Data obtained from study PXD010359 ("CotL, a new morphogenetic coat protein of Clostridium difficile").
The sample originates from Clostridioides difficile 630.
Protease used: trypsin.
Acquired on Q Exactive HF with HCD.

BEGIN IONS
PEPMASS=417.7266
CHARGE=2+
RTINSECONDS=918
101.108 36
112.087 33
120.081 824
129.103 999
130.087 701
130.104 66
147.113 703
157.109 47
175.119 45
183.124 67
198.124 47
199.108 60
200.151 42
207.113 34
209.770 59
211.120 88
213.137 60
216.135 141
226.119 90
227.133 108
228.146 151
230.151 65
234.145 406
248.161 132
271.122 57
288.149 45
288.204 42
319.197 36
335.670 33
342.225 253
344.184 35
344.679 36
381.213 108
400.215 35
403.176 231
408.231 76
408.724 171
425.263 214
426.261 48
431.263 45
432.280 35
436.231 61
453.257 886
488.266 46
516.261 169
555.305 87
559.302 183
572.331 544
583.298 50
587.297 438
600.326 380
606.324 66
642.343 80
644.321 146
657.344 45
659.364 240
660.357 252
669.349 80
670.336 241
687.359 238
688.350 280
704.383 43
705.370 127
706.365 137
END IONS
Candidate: MRDIATK - very strong
PTMs: none; Calculated monoisotopic mass: 833.4429 Da; Explained intensity: 41%; Bond coverage: 5 of 6; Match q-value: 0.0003; Source protein: Electron transfer protein (prdC, Q17ZZ2); Residues: 332-338; Organism: Clostridioides difficile; Measured neutral mass: 833.439 Da; Residues whose order the peaks leave open: M1-R2
Ions assigned: {"y1-H2O+": 129.103, "y1+": 147.113, "y1-NH3+": 130.087, "b5+": 587.297, "b6+": 688.350, "b6-H2O+": 670.336, "b3+": 403.176, "a5+": 559.302, "precursor-H2O++": 408.724, "b4+": 516.261, "y2+": 248.161, "y2-H2O+": 230.151, "b2-NH3+": 271.122, "a4+": 488.266, "b2+": 288.149, "Imm-K": 101.108, "b6++": 344.679, "y3+": 319.197, "y4+": 432.280, "Imm-R-NH3": 112.087, "b6-H2O++": 335.670}